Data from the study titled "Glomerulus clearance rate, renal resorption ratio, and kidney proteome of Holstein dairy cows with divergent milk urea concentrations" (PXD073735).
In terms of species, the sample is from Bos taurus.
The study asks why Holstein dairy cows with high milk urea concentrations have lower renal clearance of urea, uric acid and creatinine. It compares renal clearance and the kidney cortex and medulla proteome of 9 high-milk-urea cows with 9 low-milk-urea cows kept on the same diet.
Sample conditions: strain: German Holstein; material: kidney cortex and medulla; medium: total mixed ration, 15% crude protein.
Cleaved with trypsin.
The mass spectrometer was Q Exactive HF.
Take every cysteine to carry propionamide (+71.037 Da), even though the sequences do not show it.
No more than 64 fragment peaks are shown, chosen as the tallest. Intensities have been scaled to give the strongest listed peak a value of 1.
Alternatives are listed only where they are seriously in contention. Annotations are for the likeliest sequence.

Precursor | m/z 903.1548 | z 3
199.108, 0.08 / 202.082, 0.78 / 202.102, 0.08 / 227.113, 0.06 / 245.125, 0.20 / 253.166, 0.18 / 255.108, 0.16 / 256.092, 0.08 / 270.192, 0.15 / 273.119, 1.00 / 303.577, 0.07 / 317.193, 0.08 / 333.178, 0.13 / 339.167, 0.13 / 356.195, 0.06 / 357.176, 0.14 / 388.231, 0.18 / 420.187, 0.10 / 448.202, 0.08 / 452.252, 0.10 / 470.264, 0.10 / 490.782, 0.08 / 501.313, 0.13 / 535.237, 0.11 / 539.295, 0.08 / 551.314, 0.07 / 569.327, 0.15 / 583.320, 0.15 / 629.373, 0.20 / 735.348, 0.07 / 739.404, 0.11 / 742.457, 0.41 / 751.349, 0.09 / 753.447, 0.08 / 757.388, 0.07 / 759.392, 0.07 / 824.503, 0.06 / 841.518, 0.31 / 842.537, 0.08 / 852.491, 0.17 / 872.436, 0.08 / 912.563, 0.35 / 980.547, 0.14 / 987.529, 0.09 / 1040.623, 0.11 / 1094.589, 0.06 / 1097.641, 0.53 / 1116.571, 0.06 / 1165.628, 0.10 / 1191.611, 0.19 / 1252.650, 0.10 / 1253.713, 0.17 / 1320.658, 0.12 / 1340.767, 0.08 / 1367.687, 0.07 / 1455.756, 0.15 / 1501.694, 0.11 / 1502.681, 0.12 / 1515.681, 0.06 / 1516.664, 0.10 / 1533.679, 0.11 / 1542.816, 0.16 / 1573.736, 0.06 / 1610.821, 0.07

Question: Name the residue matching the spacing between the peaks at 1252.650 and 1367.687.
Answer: The spacing of 115.037 matches asparagine (N) with deamidation, whose residue mass is 115.027.

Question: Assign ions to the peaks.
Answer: {"y3": 317.193, "y4": 388.231, "y5": 501.313, "y6": 629.373, "y7": 742.457, "y8": 841.518, "y9": 912.563, "y10": 1040.623, "y11": 1097.641, "y13": 1253.713, "y14": 1340.767, "y16": 1542.816, "b2": 270.192, "b5": 539.295, "b7": 739.404, "b8": 852.491, "b9": 980.547, "b9++": 490.782, "b10": 1094.589, "b11": 1165.628, "b11++": 583.320, "b12": 1252.650, "b13": 1367.687, "b16": 1610.821, "y8-NH3": 824.503, "b2-NH3": 253.166, "int(NAS-H2O)": 255.108, "int(NAS)": 273.119, "int(IQN)": 356.195}

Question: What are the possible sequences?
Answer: LRPGDSIIQNASN[+0.9840]SGVGQAVIQIAAAR (prob. 98%)